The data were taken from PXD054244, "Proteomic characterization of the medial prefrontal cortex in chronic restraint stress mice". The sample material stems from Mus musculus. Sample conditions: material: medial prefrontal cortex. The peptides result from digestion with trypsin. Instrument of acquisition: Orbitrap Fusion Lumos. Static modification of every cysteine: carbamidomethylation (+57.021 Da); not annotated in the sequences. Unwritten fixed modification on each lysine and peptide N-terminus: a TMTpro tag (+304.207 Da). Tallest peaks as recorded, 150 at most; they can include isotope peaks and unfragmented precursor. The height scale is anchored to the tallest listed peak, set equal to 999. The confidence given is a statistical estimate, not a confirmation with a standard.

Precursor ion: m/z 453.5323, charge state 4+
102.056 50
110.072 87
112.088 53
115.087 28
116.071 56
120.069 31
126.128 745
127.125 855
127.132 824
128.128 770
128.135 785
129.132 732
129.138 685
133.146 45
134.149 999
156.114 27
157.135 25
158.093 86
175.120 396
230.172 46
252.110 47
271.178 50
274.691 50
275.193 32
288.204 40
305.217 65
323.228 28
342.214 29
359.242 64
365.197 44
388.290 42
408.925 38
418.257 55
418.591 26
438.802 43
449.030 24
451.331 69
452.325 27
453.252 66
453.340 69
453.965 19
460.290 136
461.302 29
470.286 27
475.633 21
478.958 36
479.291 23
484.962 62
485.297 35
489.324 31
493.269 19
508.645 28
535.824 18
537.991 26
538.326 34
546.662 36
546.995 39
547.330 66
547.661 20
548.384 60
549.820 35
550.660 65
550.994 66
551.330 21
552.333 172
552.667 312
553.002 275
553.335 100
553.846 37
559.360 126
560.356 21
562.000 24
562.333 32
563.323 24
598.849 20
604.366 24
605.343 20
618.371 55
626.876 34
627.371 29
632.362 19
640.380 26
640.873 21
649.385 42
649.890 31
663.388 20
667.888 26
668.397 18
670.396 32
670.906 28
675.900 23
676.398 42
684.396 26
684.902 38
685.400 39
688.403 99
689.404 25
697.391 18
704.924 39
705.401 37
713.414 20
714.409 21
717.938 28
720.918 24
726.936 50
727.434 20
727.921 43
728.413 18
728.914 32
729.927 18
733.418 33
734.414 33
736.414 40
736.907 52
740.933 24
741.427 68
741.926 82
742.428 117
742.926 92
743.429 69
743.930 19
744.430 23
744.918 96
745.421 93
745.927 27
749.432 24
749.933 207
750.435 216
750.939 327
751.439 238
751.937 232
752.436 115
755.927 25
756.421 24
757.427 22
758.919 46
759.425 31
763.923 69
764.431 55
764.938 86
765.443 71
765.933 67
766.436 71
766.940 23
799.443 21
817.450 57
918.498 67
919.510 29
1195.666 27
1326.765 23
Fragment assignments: 102.056 = imm. E | 112.088 = imm. R-17 | 126.128 = reporter | 127.125 = reporter | 127.132 = reporter | 128.128 = reporter | 128.135 = reporter | 129.132 = reporter | 129.138 = reporter | 133.146 = reporter | 134.149 = reporter | 158.093 = y1-17 | 175.120 = y1 | 271.178 = y2-17 | 288.204 = y2 | 305.217 = intact tag | 342.214 = y3-17 | 359.242 = y3 | 418.257 = b5(3+) | 418.591 = b5(3+) isotope | 438.802 = b2-17(2+) | 449.030 = parent-18(4+) | 460.290 = y4 | 484.962 = b7(3+) | 485.297 = b7(3+) isotope | 489.324 = b3-17(2+) | 508.645 = b8(3+) | 553.846 = b4-17(2+) | 559.360 = y5 | 618.371 = b5-17(2+) | 626.876 = b5(2+) | 670.396 = y6-18 | 675.900 = y9(2+) | 688.403 = y6 | 689.404 = y6 isotope | 717.938 = b7-18(2+) | 726.936 = b7(2+) | 727.434 = b7(2+) isotope | 799.443 = y7-18 | 817.450 = y7 | 918.498 = y8
Peptide matches:
1. RKTEEVTALR - secure
Mods: only the fixed ones; Calculated mass: 1810.0922 Da; Mass error: +4.4 ppm; Explained intensity: 58%; Backbone bonds with an ion: 9 of 9; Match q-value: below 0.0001; Taxon: Mus musculus; Order not shown by the fragments: none